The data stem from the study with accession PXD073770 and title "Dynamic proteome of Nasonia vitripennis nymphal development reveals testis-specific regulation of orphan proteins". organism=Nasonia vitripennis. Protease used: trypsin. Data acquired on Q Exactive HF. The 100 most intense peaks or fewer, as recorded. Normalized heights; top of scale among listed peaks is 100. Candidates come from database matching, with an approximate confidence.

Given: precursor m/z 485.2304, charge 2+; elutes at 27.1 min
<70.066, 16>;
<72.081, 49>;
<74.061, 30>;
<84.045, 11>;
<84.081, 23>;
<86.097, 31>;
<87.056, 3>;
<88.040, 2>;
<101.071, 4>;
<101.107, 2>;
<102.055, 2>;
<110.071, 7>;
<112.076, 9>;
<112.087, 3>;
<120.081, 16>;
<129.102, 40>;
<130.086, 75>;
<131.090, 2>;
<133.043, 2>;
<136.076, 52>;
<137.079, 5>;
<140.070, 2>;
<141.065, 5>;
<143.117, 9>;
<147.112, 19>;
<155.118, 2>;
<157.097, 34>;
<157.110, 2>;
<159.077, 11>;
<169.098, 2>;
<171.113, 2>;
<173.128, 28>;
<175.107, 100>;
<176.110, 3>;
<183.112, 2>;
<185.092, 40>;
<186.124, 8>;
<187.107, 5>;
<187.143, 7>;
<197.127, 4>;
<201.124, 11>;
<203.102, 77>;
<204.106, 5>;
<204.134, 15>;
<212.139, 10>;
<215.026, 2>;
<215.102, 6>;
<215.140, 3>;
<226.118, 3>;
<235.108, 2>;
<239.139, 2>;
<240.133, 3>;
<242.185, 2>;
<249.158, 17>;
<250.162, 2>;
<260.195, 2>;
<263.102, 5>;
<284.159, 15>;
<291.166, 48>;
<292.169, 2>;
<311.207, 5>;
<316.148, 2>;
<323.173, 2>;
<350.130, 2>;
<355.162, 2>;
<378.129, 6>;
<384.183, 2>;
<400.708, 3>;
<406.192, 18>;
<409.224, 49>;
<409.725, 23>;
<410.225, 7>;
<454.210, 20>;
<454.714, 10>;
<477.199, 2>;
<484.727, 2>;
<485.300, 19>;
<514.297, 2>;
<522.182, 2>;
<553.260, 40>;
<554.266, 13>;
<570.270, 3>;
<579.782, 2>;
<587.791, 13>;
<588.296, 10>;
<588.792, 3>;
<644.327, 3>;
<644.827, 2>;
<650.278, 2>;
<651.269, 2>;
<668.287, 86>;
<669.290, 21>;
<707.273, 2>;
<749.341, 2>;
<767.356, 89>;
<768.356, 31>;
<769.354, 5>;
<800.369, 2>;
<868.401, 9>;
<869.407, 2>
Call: TTVDFDSGK (confidence 0.99)
Modifications: none
Error: +1.2 ppm
Intensity explained: 68%
Order not fixed by the main ion series: none
Labelled peaks:
- 147.112: y1
- 204.134: y2
- 291.166: y3
- 406.192: y4
- 553.260: y5
- 668.287: y6
- 767.356: y7
- 384.183: y7^2
- 868.401: y8
- 203.102: b2
- 129.102: y1-H2O
- 130.086: y1-NH3
- 186.124: y2-H2O
- 187.107: y2-NH3
- 650.278: y6-H2O
- 749.341: y7-H2O
- 185.092: b2-H2O
- 284.159: b3-H2O
- 74.061: a1
- 175.107: a2
- 173.128: int(TV-CO)
- 183.112: int(TV-H2O)
- 201.124: int(TV)
- 215.102: int(VD)
- 235.108: int(DF-CO)
- 263.102: int(DF)
- 316.148: int(TVD)
- 378.129: int(DFD)
- 477.199: int(VDFD)
- 72.081: immonium V
- 84.081: immonium K-NH3
- 88.040: immonium D
- 101.107: immonium K
- 120.081: immonium F
- 131.090: y1-NH3+i
- 176.110: a2+i
- 204.106: b2+i
- 292.169: y3+i
- 554.266: y5+i
- 669.290: y6+i
- 768.356: y7+i
- 769.354: y7+2i
- 869.407: y8+i